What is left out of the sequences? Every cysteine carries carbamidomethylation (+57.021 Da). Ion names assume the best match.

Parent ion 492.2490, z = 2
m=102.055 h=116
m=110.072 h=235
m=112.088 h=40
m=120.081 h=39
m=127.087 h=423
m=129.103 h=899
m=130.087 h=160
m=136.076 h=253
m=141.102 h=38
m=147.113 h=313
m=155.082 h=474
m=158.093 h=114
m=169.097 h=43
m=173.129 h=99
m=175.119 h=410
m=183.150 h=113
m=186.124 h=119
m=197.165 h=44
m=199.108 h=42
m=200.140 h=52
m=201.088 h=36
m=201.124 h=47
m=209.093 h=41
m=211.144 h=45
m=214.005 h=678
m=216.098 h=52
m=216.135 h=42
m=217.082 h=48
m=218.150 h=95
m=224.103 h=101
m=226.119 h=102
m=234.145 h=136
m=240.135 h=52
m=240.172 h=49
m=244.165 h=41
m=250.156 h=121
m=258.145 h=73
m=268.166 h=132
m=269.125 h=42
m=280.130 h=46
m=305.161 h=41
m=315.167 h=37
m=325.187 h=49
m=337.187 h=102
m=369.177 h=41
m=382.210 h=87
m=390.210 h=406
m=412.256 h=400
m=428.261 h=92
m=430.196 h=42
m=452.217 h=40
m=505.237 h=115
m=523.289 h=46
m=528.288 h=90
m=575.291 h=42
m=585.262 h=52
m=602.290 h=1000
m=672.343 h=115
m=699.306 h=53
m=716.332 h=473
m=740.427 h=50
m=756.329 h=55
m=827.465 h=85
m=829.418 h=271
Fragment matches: 175.119: y1+, 390.210: y3+, 505.237: y4+, 602.290: y5+, 716.332: y6+, 829.418: y7+, 155.082: b2+, 268.166: b3+, 382.210: b4+, 158.093: y1-NH3+, 585.262: y5-NH3+, 699.306: y6-NH3+, 250.156: b3-H2O+, 127.087: a2+, 240.172: a3+, 183.150: int(PL-CO), 211.144: int(PL), 216.098: int(SQ), 325.187: int(PLN), 112.088: imm R-NH3
Candidate: GPLNPDSQR
P(correct): 0.99
Molecular formula: C40H66N14O15
Theoretical neutral mass: 982.4832 Da
Matched intensity: 46%
Cleavages seen: 6 of 8
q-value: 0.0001
Neutral mass: 982.483 Da

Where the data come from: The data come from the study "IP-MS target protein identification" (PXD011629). The sample: material: SDS-PAGE gel band of immunoprecipitate; treatment: immunoprecipitation with monoclonal antibody; extract: antibody pull-down, in-gel digest. Protease for the digest: trypsin. Dissociation method: HCD.